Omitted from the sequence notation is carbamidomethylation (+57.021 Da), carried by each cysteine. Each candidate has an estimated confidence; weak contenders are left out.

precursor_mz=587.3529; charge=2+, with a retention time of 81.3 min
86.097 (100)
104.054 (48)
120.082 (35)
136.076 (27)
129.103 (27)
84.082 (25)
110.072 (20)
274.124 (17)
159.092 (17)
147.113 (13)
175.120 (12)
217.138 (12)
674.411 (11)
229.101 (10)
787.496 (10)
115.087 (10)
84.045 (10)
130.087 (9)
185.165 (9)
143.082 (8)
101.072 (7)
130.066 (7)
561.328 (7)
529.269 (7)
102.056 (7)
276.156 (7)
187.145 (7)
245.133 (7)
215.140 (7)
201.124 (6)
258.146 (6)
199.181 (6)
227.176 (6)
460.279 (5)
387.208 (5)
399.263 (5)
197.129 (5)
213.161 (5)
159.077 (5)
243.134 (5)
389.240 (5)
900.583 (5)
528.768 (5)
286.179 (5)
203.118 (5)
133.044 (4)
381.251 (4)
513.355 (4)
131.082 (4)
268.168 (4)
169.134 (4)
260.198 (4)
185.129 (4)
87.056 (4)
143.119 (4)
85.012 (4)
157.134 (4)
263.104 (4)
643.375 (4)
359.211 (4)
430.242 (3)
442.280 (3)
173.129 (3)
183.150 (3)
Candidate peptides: {"AAMLIITALEK": "99%"}
Mods: none
Formula: C53H96N12O15S
Theoretical neutral mass: 1172.6839 Da
Precursor error: +6.3 ppm
Protein match: Isocitrate dehydrogenase [NADP] (icdA, Q1Q2X7)
Protein positions: 378-388
Species: Kuenenia stuttgartiensis
Peak labels: 147.113: y_1 | 276.156: y_2 | 389.240: y_3 | 460.279: y_4 | 561.328: y_5 | 674.411: y_6 | 787.496: y_7 | 900.583: y_8 | 143.082: b_2 | 274.124: b_3 | 387.208: b_4 | 129.103: y_1-H2O | 130.087: y_1-NH3 | 258.146: y_2-H2O | 442.280: y_8-NH3++ | 115.087: a_2 | 359.211: a_4 | 157.134: int. AL-CO | 185.129: int. AL | 187.145: int. IT-CO | 197.129: int. IT-H2O | 199.181: int. LI-CO | 215.140: int. IT | 217.138: int. ML-CO | 227.176: int. LI | 243.134: int. LE | 245.133: int. ML | 268.168: int. ITA-H2O | 286.179: int. ITA | 399.263: int. IITA | 84.045: Imm-E-H2O | 84.082: Imm-K-NH3 | 86.097: Imm-L/I | 102.056: Imm-E | 104.054: Imm-M

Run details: The study covers Candidatus Kuenenia stuttgartensis and Candidatus Brocadia sapporoensis. The sample: material: enrichment culture biomass. Protease: trypsin. The peptide ions were fragmented by HCD; the mass spectrometer was Q Exactive.